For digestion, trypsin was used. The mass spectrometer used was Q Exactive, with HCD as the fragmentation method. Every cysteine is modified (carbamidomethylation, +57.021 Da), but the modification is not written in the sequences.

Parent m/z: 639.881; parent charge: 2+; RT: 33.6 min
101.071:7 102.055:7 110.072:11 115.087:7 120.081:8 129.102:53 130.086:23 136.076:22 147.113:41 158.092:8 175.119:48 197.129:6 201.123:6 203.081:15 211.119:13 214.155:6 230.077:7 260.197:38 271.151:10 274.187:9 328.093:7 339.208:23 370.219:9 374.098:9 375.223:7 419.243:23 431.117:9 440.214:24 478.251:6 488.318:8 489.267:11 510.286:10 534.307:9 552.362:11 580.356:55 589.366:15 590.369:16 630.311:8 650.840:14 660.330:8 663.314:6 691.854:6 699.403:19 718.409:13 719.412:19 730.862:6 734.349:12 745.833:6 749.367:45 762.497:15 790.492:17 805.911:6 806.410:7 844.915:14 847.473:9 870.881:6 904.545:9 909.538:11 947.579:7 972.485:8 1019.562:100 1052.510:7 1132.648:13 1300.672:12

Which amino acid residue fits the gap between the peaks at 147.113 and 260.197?
The gap comes to 113.084. The residue that fits is leucine or isoleucine (L/I), residue mass 113.084.

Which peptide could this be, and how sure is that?
GGRVPLPINDLK
Estimated confidence: almost certain

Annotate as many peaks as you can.
| m/z | ion |
|---|---|
| 147.113 | y1 |
| 260.197 | y2 |
| 375.223 | y3 |
| 489.267 | y4 |
| 699.403 | y6 |
| 909.538 | y8 |
| 271.151 | b3 |
| 370.219 | b4 |
| 580.356 | b6 |
| 339.208 | b7^2+ |
| 790.492 | b8 |
| 1019.562 | b10 |
| 510.286 | b10^2+ |
| 1132.648 | b11 |
| 129.102 | y1-H2O |
| 130.086 | y1-NH3 |
| 552.362 | a6 |
| 762.497 | a8 |
| 440.214 | int PIND |

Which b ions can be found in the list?
b3, b4, b6, b7, b8, b10 and b11.